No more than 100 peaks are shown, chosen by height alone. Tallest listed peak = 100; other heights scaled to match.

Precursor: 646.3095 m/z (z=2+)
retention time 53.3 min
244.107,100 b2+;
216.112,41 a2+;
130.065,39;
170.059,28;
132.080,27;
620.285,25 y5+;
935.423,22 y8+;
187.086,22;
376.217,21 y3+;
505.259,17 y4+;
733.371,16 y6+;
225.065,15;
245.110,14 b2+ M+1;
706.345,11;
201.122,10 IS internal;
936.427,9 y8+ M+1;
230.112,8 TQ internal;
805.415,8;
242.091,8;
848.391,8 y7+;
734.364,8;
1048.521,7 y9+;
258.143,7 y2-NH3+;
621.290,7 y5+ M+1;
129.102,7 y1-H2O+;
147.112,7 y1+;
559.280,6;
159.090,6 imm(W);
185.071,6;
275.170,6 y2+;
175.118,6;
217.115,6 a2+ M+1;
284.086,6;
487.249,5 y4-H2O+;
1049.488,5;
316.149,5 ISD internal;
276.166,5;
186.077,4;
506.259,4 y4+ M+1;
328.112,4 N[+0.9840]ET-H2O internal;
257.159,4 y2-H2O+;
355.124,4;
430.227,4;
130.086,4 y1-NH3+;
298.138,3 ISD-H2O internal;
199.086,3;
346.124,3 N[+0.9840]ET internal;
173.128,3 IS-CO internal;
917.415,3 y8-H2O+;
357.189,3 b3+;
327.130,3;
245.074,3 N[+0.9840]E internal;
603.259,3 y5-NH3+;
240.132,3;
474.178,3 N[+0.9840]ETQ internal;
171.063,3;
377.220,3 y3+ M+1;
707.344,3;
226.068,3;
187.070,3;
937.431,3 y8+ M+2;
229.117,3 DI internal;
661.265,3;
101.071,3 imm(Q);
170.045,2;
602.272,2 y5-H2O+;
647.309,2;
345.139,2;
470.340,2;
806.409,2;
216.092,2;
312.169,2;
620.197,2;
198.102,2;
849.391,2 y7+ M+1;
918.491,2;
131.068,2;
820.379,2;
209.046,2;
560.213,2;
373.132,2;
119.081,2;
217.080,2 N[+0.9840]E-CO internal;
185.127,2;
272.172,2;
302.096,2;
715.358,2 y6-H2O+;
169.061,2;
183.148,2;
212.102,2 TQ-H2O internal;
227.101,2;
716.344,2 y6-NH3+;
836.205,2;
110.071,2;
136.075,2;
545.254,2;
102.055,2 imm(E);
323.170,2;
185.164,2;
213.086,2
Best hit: GWISDIN[+0.9840]ETQK
Confidence: near certain, 99%
Other contenders: -
Formula: C56H86N14O21
Monoisotopic mass: 1290.6092 Da
Bond coverage: 9 of 10
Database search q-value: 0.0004
Protein's organism: Nitrospira moscoviensis

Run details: Sample organism: Nitrospira moscoviensis. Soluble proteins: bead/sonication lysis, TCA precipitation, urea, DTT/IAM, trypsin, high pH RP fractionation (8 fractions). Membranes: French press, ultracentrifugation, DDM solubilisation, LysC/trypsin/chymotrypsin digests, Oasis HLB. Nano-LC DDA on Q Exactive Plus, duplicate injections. Experimental condition: run type: fraction series; strain: M-1; genome: NZ_CP011801.1; material: cells; medium: NOB mineral salts medium with nitrite; setting: membrane bioreactor, steady state; extract: soluble protein fraction, high pH reversed-phase fractionated; fraction: high pH fraction 2. Proteins were digested with trypsin.